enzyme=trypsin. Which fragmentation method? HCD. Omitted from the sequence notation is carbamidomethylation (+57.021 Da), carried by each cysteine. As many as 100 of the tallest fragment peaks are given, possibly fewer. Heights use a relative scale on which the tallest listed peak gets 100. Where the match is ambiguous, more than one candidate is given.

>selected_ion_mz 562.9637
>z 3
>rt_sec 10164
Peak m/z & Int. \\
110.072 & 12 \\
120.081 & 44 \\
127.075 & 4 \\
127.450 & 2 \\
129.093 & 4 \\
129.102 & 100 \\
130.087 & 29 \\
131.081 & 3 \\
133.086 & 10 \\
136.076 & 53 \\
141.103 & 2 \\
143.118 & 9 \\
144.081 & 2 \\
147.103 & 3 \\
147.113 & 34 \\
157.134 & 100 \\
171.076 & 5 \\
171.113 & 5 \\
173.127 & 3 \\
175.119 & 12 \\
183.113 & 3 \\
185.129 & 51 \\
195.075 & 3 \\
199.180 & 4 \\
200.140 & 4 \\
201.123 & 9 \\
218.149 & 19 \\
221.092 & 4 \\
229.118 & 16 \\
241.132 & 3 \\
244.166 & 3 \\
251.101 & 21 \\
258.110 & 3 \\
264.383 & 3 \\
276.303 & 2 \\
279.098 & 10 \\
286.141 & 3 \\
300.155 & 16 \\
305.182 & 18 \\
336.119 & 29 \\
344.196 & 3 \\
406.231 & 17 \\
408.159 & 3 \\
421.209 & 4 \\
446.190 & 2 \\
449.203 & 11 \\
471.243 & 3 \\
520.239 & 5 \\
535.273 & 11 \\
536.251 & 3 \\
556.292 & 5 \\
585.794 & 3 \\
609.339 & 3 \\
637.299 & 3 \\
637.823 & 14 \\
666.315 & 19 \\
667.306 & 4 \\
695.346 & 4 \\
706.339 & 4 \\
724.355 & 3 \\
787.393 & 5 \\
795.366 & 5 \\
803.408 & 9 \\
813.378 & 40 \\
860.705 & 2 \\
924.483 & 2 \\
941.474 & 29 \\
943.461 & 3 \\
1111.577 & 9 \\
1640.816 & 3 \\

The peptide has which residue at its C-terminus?
Lysine, K.

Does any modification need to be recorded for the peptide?
Negative.

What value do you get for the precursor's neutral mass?
M = (m/z − 1.00728) × 3 = 1685.869 Da.

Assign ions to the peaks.
y(1) (147.11), y(2) (218.15), y(3) (305.18), y(4) (406.23), y(5) (535.27), y(6) (666.32), y(7) (813.38), y(8) (941.47), y(8)^2 (471.24), y(10) (1111.58), y(10)^2 (556.29), y(11)^2 (637.82), y(12)^2 (695.35), y(14)^2 (787.39), b(2) (185.13), y(1)-H2O (129.10), y(1)-NH3 (130.09), y(2)-H2O (200.14), y(2)-NH3 (201.12), y(7)-H2O (795.37), a(2) (157.13), int GI-CO (143.12), int GI (171.11), int YG (221.09), int LD (229.12), int DY-CO (251.10), int DY (279.10), int ALD (300.16), int DYG (336.12), int FME (408.16), int LDYG (449.20), int KFME (536.25), imm(F) (120.08), imm(Y) (136.08)

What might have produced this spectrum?
  LALDYGIKFMETSAK: 0.99

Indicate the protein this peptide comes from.
Ras-related protein Rab-8A (RAB8A, P61006), residues 139 to 153.

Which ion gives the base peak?
What appears at m/z 157.134 is a(2), namely the first 2 residues (LA), charge 1+, minus CO.

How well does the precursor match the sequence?
The calculated m/z equals 562.9639; accordingly, the error equals -0.3 ppm.

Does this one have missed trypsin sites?
1 skipped, after K8.